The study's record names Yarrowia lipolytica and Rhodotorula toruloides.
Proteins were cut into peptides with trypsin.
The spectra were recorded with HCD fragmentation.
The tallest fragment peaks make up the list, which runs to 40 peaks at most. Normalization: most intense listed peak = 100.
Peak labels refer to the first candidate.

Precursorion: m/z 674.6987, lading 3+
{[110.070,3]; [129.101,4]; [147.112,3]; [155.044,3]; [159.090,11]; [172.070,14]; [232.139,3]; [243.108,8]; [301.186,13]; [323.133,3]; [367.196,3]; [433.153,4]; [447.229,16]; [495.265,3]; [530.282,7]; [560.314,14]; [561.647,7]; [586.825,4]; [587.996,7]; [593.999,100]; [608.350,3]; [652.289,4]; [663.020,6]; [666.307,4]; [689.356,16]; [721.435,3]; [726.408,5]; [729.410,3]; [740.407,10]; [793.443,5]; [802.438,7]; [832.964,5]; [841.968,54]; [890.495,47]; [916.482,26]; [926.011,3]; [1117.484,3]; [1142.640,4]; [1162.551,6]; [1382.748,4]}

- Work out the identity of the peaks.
  110.070,imm. H
129.101,y1-H2O
147.112,y1
155.044,b2-NH3
172.070,b2
243.108,b3
301.186,y3
323.133,b4-NH3
495.265,y5
593.999,y18³⁺
608.350,y6
721.435,y7
729.410,y14²⁺
793.443,y16²⁺
832.964,y17-H2O²⁺
841.968,y17²⁺
890.495,y18²⁺
926.011,y19²⁺
1142.640,y11

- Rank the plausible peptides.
  GNAPPGATTLGLNHLIGHPGK
Reliability: 99%
Other contenders: none in contention